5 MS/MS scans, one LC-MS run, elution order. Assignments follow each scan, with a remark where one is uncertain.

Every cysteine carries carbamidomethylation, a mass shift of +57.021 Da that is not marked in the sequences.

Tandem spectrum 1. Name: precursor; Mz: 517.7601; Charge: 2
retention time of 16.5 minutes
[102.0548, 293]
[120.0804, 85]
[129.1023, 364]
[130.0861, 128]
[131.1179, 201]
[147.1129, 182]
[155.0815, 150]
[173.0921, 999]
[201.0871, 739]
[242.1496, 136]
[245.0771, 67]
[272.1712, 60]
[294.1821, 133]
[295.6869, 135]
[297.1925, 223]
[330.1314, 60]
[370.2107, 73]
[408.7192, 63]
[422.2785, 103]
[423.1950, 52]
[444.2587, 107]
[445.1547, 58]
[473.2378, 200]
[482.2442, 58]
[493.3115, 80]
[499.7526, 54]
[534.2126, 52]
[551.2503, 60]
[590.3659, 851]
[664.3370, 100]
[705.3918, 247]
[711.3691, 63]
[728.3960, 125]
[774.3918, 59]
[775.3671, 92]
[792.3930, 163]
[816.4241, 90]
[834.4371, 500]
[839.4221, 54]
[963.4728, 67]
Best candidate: AEEDPAKFK (0.99)
Species: Homo sapiens
Annotation: imm E 102.0548 | imm F 120.0804 | y1-H2O 129.1023 | y1-NH3 130.0861 | y1 147.1129 | a2 173.0921 | b2 201.0871 | int ED 245.0771 | y2 294.1821 | y5++ 295.6869 | int PAK 297.1925 | b3 330.1314 | y7-H2O++ 408.7192 | y3 422.2785 | int PAKF 444.2587 | b4 445.1547 | y8-H2O++ 473.2378 | y8++ 482.2442 | y4 493.3115 | y5 590.3659 | y6 705.3918 | y7-H2O 816.4241 | y7 834.4371 | y8 963.4728

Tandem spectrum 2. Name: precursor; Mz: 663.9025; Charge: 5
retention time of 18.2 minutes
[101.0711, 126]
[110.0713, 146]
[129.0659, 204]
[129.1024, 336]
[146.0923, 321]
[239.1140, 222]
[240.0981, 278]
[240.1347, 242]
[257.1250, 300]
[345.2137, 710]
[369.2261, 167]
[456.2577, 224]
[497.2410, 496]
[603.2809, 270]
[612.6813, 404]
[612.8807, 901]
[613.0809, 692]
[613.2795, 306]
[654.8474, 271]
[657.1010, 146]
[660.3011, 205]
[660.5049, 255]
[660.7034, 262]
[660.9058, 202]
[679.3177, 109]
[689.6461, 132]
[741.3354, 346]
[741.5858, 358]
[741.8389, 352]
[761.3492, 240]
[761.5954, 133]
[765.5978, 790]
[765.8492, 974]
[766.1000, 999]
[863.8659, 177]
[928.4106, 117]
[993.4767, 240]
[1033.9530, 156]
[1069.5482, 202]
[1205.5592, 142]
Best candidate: QQPPN(deam)SFSQQHSETQGAEKPDPESSHSPPR (0.20); else QQPPNSFSQQ(deam)HSETQGAEKPDPESSHSPPR (0.10); else QQPPNSFSQ(deam)QHSETQGAEKPDPESSHSPPR (0.10); else QQPPNSFSQQHSETQ(deam)GAEKPDPESSHSPPR (0.10)
The fragments leave the site open.
Annotation, taking the likeliest candidate: a1 101.0711 | imm H 110.0713 | b2-H2O 239.1140 | b2-NH3 240.0981 | b2 257.1250 | y3 369.2261 | y4 456.2577 | y9++ 497.2410 | y11++ 603.2809 | y28^5 612.6813 | y28^5 isotope 612.8807 | y28^5 2nd isotope 613.0809 | y28^5 3rd isotope 613.2795 | p-H2O^5 660.3011 | p-NH3^5 660.5049 | p-NH3^5 isotope 660.7034 | p-NH3^5 2nd isotope 660.9058 | y19+++ 679.3177 | y9 993.4767 | y11 1205.5592

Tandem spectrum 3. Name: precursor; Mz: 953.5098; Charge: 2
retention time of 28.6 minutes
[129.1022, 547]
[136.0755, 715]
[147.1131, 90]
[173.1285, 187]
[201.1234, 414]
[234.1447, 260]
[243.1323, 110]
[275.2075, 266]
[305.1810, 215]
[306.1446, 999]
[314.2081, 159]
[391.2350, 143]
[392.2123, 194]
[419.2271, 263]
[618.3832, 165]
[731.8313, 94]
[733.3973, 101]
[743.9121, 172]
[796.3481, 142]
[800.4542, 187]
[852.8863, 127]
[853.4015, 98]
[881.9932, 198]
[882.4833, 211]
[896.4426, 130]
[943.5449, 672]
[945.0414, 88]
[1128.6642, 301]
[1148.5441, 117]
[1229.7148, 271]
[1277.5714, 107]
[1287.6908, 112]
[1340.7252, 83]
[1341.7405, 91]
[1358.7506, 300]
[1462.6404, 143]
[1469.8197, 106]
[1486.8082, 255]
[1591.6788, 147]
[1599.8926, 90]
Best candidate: AAYLQETGKPLDETLKK isolated at M+1 (0.90)
Species: Homo sapiens
Annotation: y1-H2O 129.1022 | imm Y 136.0755 | y1 147.1131 | y2 275.2075 | b3 306.1446 | a4 391.2350 | b4 419.2271 | y5 618.3832 | y6 733.3973 | y13++ 743.9121 | y14++ 800.4542 | y15++ 881.9932 | y8 943.5449 | y10 1128.6642 | y11 1229.7148 | y12-H2O 1340.7252 | y12-NH3 1341.7405 | y12 1358.7506 | y13 1486.8082 | y14 1599.8926

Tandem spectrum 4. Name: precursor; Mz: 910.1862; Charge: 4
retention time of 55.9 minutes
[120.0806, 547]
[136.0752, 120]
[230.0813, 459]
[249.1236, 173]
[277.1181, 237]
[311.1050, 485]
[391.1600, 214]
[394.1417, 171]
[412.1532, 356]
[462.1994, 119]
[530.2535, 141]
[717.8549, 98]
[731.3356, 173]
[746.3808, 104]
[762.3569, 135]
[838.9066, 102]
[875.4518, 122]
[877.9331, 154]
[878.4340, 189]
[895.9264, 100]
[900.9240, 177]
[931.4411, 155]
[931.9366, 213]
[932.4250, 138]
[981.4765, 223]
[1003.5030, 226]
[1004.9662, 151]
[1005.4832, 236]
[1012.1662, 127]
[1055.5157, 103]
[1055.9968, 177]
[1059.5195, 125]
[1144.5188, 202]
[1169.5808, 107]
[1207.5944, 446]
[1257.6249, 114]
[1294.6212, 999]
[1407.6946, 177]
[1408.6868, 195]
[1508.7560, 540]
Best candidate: FENAAAGNKPEAVEVTFADFDGVLYHISNPNGDK isolated at M+1 (0.90)
Species: Homo sapiens
Annotation: imm F 120.0806 | imm Y 136.0752 | a2 249.1236 | b2 277.1181 | b3 391.1600 | b4 462.1994 | y5 530.2535 | y7 731.3356 | y16++ 895.9264 | y17++ 931.4411 | y17++ isotope 931.9366 | y9 981.4765 | y18++ 1004.9662 | y19++ 1055.5157 | y10 1144.5188 | y11 1257.6249

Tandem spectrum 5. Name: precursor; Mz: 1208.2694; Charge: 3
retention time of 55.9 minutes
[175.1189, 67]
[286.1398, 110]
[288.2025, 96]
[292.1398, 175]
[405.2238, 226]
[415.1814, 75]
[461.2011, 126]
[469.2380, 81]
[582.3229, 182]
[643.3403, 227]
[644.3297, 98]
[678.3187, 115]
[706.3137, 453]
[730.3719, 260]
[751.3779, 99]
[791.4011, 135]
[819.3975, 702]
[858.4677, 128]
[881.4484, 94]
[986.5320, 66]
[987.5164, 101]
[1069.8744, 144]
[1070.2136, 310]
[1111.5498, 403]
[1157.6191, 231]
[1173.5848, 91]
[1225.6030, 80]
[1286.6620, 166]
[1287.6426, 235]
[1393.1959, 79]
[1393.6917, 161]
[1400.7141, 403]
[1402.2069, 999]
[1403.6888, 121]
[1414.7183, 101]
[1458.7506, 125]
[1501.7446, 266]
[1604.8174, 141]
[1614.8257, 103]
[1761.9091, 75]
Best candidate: DGIEPGHIPGTVNIPFTDFLSQEGLEKSPEEIR isolated at M+1 (0.90)
Species: Homo sapiens
Annotation: y1 175.1189 | b3 286.1398 | y2 288.2025 | int PGH 292.1398 | int PGHI 405.2238 | b4 415.1814 | int PFTD 461.2011 | int PGTVN 469.2380 | int PGTVNI 582.3229 | y5 643.3403 | a7 678.3187 | b7 706.3137 | y6 730.3719 | y13++ 751.3779 | a8 791.4011 | b8 819.3975 | y7 858.4677 | y15++ 881.4484 | y8 987.5164 | y19++ 1111.5498 | y10 1157.6191 | b12 1173.5848 | y11 1286.6620 | b13 1287.6426 | y25-H2O++ 1393.1959 | y25-NH3++ 1393.6917 | b14 1400.7141 | y25++ 1402.2069 | y12 1414.7183 | y26++ 1458.7506 | y13 1501.7446 | y14 1614.8257 | y15 1761.9091

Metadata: Origin (species): Homo sapiens. Cleaved with trypsin. Peptide fragmentation: HCD.